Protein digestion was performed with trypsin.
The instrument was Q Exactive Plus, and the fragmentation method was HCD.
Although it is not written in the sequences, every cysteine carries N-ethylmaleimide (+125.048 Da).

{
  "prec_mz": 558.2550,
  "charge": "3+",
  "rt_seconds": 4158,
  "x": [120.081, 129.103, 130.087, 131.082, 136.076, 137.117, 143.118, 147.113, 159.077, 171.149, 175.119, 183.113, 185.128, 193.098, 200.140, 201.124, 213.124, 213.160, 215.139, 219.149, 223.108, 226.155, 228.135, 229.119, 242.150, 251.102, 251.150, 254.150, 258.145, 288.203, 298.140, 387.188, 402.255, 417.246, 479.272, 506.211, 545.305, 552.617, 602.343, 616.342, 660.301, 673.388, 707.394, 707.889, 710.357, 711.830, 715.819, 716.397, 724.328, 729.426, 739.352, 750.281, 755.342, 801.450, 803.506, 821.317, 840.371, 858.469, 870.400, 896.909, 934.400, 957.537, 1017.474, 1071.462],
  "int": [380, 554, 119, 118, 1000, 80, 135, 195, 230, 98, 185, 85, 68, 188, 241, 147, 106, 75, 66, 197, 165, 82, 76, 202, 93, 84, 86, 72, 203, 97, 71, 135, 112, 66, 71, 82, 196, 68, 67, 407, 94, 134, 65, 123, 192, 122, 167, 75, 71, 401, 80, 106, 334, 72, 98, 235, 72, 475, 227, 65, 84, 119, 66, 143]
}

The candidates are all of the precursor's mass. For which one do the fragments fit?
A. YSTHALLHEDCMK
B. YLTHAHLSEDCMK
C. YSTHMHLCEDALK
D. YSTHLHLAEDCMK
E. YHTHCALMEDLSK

The answer is D. The matched b and y ions number 6 for A, 4 for B, 5 for C, 10 for D and 2 for E.

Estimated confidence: 99%
Labelled peaks: 129.103 (y1-H2O), 130.087 (y1-NH3), 136.076 (immonium Y), 147.113 (y1), 223.108 (a2), 251.102 (b2), 506.211 (y3), 711.830 (y11++), 739.352 (b6), 750.281 (y5), 755.342 (y12++), 821.317 (y6), 934.400 (y7), 1071.462 (y8)